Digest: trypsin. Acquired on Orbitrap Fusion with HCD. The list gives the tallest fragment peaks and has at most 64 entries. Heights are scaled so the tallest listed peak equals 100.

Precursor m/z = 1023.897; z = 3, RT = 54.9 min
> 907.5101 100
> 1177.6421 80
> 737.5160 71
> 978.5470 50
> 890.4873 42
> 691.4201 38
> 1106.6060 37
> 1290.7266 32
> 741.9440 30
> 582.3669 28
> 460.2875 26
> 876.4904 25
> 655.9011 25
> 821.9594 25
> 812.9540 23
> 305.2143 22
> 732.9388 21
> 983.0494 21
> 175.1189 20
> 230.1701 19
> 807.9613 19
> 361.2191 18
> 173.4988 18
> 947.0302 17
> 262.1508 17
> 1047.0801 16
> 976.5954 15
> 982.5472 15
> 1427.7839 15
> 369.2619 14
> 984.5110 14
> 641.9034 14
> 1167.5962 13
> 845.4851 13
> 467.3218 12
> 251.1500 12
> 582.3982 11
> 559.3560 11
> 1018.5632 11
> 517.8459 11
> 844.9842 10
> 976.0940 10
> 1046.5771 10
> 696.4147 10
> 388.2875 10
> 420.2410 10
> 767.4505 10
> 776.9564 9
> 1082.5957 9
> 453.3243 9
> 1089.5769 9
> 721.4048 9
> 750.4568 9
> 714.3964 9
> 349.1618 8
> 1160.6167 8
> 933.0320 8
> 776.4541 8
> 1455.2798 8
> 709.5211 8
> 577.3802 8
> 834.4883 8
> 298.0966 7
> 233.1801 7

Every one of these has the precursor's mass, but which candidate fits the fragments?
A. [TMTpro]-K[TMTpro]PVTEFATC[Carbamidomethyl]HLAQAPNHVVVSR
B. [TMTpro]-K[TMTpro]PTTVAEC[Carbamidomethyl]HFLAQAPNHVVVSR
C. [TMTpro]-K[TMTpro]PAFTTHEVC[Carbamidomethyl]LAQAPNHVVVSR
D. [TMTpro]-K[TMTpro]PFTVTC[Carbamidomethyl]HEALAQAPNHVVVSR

Candidate A.

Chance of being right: 99%
Annotated peaks:
175.1189 y1
262.1508 y2
361.2191 y3
460.2875 y4
559.3560 y5
696.4147 y6
907.5101 y8
978.5470 y9
1106.6060 y10
1177.6421 y11
1290.7266 y12
1427.7839 y13
714.3964 y13^2+
737.5160 b1
369.2619 b1^2+
467.3218 b3^2+
517.8459 b4^2+
582.3669 b5^2+
655.9011 b6^2+
691.4201 b7^2+
741.9440 b8^2+
821.9594 b9^2+
890.4873 b10^2+
947.0302 b11^2+
982.5472 b12^2+
1046.5771 b13^2+
1089.5769 y10-NH3
1160.6167 y11-NH3
732.9388 b8-H2O^2+
812.9540 b9-H2O^2+
709.5211 a1
251.1500 internal-HL
298.0966 internal-C[Carbamidomethyl]H
349.1618 internal-PNH
305.2143 whole tag
983.0494 b12^2+ isotope
1047.0801 b13^2+ isotope